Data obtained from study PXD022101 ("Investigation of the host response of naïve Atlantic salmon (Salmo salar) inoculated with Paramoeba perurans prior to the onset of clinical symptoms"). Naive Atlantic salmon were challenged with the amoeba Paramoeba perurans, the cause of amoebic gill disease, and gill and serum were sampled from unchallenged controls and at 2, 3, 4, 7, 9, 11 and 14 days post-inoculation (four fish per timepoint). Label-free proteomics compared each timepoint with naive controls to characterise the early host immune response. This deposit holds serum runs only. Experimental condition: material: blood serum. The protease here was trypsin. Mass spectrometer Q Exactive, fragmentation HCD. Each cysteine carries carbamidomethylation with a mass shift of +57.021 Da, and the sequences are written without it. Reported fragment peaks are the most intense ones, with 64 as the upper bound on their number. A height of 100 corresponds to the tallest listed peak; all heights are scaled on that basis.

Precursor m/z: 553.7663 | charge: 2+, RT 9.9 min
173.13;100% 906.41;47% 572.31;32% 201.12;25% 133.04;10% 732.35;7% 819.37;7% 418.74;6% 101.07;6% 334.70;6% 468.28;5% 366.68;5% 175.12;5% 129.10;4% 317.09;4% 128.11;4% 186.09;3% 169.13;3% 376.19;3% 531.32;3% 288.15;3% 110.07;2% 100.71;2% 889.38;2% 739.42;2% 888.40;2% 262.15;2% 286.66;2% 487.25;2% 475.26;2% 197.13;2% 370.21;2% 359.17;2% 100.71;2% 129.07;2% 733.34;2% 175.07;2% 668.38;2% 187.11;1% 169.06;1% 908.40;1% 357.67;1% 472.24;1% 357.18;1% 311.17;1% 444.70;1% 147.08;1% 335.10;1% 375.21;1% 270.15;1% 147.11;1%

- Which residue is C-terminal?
  Arginine (R)

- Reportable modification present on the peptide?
  No modifications to list.

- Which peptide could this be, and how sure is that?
  TVSSCPVNSR, probability 99%

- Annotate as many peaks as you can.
  a2 (173.13) | y8 (906.41) | y5 (572.31) | b2 (201.12) | imm(C(cam)) (133.04) | y6 (732.35) | y7 (819.37) | y6^2+ (366.68) | y1 (175.12) | int(SSC-18) (317.09) | int(PV-28) (169.13) | y3 (376.19) | b3 (288.15) | y8-17 (889.38) | y8-18 (888.40) | y2 (262.15) | y5^2+ (286.66) | y4 (475.26) | int(PV) (197.13) | y3-17 (359.17) | int(SS) (175.07) | int(VS) (187.11) | y6-18^2+ (357.67) | b4-18 (357.18) | int(PVN) (311.17) | y8-18^2+ (444.70) | int(SS-28) (147.08) | int(SSC) (335.10) | b3-18 (270.15)